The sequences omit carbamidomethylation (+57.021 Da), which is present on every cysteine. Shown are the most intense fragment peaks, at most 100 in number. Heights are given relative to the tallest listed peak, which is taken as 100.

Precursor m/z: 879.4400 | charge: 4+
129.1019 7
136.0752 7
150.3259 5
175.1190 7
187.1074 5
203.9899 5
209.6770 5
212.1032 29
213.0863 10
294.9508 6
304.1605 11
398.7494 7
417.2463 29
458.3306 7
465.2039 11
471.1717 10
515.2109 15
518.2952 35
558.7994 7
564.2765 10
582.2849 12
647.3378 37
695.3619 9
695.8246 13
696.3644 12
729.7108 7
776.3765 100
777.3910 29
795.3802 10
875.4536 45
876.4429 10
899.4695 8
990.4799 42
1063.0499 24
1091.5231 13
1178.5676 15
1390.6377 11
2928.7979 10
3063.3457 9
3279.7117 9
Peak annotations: 175.1190: y1 +R, 304.1605: y2 +E, 417.2463: y3 +L, 518.2952: y4 +T, 647.3378: y5 +E, 776.3765: y6 +E, 875.4536: y7 +V, 990.4799: y8 +D, 1091.5231: y9 +T, 1178.5676: y10 +S, 1390.6377: y12 +PN[Deamidated], 695.8246: y12²⁺, 1063.0499: b19²⁺, 582.2849: b6-H2O, 695.3619: b7-H2O, 696.3644: b7-NH3, 187.1074: internal SV, 213.0863: internal PD, 471.1717: internal PDEE, 136.0752: Y immonium
Ranking:
  EGLNSVIKPTQYKPVPDEEPN[Deamidated]STDVEETLER (confidence 85%)
  EGLNSVIKPTQYKPVPDEEPNSTDVEETLER as its M+1 isotope (confidence 5%)
The 1 Da shift has two readings: isotope or deamidation.
Modifications: deamidation on N21 | Elemental formula: C151H240N38O58 | Precursor mass error: +8.8 ppm | Bonds covered: 11 of 30

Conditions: Taxonomy: Homo sapiens. The proteins underwent trypsin digestion. The peptide ions were fragmented by HCD.